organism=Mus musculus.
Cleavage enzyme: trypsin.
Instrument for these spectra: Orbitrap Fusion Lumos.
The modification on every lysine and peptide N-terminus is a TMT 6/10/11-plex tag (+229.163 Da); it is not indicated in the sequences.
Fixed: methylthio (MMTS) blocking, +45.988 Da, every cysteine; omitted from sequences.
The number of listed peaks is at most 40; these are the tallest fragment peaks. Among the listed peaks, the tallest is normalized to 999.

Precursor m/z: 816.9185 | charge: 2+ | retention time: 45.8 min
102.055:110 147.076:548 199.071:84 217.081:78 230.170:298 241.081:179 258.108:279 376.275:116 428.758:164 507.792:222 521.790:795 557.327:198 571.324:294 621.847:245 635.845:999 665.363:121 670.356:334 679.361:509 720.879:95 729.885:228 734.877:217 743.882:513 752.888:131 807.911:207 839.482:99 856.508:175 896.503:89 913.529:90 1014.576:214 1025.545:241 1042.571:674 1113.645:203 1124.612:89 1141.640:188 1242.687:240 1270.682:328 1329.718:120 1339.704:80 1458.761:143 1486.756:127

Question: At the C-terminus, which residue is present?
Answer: Glutamine, Q.

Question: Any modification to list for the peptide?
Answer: The answer is no.

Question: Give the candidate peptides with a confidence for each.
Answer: VRELEGEVESEQ, 0.99

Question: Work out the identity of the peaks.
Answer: y(1) 147.076 | b(5) 856.508 | b(6) 913.529 | b(7) 1042.571 | b(7)++ 521.790 | b(8) 1141.640 | b(8)++ 571.324 | b(9) 1270.682 | b(9)++ 635.845 | b(10)++ 679.361 | b(11) 1486.756 | b(11)++ 743.882 | y(2)-H2O 258.108 | b(5)-NH3 839.482 | b(6)-NH3 896.503 | b(7)-NH3 1025.545 | b(8)-NH3 1124.612 | b(10)-H2O 1339.704 | b(10)-H2O++ 670.356 | b(11)-H2O++ 734.877 | a(7) 1014.576 | a(8) 1113.645 | a(9) 1242.687 | a(11) 1458.761 | prec-H2O++ 807.911 | internal-ES-H2O 199.071 | internal-ES 217.081 | immonium E 102.055 | tag ion 230.170

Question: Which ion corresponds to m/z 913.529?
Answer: It is b(6) at m/z 913.529: the first 6 residues (VRELEG), charge 1+.